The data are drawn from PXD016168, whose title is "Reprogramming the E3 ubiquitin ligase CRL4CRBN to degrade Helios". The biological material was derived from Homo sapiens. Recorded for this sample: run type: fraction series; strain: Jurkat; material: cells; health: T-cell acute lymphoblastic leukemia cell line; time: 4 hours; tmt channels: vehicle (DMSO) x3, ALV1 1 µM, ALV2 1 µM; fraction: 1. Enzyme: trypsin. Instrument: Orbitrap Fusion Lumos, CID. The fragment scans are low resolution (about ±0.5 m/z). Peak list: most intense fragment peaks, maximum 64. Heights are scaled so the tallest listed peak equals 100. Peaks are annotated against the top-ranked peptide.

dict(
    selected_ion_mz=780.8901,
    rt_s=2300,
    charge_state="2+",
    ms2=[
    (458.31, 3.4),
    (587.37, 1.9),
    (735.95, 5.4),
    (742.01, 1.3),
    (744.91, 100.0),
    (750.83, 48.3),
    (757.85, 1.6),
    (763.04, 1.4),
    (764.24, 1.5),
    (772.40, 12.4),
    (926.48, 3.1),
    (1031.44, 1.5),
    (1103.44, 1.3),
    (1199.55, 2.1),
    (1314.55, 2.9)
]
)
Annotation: none
Proposed peptide: none found